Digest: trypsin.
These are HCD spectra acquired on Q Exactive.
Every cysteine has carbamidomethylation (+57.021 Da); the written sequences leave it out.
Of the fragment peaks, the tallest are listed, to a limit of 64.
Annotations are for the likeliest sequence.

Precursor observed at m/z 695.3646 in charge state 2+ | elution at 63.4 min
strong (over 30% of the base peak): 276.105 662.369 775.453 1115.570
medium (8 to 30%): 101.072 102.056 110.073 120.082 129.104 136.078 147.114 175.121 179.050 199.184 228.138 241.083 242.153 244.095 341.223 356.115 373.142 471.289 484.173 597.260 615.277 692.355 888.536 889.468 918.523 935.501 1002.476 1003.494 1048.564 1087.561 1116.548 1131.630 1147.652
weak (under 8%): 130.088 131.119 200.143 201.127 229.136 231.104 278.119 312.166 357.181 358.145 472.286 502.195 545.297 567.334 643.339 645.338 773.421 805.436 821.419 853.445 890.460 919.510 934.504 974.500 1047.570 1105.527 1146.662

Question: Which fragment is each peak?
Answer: 175.121 = y1 +R | 662.369 = y5 | 775.453 = y6 +I | 888.536 = y7 +L | 1131.630 = y9 +DQ | 645.338 = y5-NH3 | 241.083 = b2-H2O | 356.115 = b3-H2O | 484.173 = b4-H2O | 597.260 = b5-H2O | 102.056 = a1 | 357.181 = int(DQL) | 373.142 = int(EDQ) | 101.072 = Q immonium | 136.078 = Y immonium

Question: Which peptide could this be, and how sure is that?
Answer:
1. EEDQLIPNLYR: very strong, 99%

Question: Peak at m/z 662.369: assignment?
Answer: That peak, m/z 662.369, is y5: the last 5 residues (PNLYR), charge 1+.

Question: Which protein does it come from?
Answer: Pre-mRNA-processing-splicing factor 8 (PRPF8, Q6P2Q9), residues 1360 to 1370.

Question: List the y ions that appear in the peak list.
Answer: y1, y5, y6, y7 and y9.

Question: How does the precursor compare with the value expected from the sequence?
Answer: Compared with the calculated m/z (695.3541), the error amounts to +15.1 ppm.